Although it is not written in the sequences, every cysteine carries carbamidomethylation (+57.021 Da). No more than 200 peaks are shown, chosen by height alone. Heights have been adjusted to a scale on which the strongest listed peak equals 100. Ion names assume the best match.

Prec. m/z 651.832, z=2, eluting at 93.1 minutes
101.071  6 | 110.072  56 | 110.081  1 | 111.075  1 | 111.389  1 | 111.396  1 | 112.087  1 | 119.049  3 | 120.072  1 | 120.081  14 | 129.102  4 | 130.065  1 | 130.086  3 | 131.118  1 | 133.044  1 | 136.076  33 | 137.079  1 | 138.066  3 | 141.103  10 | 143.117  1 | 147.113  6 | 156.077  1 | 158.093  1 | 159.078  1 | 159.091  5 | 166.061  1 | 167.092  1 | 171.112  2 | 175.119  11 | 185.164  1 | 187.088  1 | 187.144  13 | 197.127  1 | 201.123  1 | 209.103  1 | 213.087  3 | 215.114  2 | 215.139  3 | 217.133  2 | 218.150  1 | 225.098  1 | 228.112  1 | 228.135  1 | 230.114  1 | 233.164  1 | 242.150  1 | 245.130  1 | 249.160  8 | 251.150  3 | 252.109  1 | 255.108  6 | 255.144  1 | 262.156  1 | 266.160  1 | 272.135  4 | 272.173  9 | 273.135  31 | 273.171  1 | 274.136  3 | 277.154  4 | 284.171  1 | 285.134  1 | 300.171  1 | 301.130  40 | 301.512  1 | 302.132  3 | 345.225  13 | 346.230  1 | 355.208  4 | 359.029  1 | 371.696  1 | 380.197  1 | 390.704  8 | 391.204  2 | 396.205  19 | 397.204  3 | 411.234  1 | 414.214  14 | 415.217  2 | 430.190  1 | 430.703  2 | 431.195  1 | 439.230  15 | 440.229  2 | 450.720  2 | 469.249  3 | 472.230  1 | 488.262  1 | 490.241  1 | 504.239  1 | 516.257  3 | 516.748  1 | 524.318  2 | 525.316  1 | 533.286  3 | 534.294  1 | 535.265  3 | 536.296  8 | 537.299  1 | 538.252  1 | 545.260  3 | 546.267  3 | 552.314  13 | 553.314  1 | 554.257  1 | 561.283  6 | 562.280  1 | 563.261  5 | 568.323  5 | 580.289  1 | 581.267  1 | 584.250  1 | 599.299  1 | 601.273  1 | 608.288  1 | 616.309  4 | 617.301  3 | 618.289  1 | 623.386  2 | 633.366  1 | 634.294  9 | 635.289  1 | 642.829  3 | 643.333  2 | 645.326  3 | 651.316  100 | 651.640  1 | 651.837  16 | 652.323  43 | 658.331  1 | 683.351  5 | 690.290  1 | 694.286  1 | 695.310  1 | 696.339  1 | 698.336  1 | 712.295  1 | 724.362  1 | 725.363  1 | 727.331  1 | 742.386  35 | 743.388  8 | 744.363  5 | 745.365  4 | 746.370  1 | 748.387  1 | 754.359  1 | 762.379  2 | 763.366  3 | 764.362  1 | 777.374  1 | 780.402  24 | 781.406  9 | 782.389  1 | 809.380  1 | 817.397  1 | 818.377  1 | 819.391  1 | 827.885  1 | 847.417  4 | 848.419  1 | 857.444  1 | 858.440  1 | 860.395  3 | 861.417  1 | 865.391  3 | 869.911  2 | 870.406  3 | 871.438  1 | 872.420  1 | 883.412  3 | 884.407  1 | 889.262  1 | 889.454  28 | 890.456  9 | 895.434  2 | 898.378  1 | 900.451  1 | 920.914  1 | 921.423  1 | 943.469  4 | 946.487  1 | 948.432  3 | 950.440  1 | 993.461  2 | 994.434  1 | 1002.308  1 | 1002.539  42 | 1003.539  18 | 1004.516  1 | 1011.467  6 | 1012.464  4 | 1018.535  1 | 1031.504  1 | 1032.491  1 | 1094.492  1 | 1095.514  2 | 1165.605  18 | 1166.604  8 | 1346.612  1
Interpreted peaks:
  110.072 H immonium
  111.075 H immonium M+1
  112.087 R-NH3 immonium
  120.081 F immonium
  136.076 Y immonium
  137.079 Y immonium M+1
  143.117 internal GL-CO
  158.093 y1-NH3
  171.112 internal GL
  175.119 y1
  217.133 internal FP-CO
  245.130 internal FP
  249.160 internal YI-CO
  273.135 a2
  274.136 a2 M+1
  277.154 internal YI
  301.130 b2
  302.132 b2 M+1
  345.225 y3
  346.230 y3 M+1
  371.696 y8^2
  396.205 b3-H2O
  414.214 b3
  415.217 b3 M+1
  533.286 a4
  534.294 a4 M+1
  561.283 b4
  642.829 precursor-H2O^2
  643.333 precursor-H2O^2 M+1
  651.837 precursor^2
  658.331 b5
  725.363 y8-NH3
  742.386 y8
  743.388 y8 M+1
  871.438 y9-H2O
  872.420 y9-NH3
  889.454 y9
  890.456 y9 M+1
  1002.539 y10
  1003.539 y10 M+1
  1165.605 y11
  1166.604 y11 M+1
Match: HYIFPAGGDGLR (99%)
Molecular formula: C60H87N17O16 | Calculated monoisotopic mass: 1301.6517 Da | Intensity explained: 47% | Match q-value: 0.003 | Order not fixed by the main ion series: A6-D9, G10-L11

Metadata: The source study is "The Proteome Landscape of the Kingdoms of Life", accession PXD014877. Conditions of this sample: organism: Gallus gallus; fraction: high-pH fraction 7. Digest: trypsin. Measured on Q Exactive (HCD).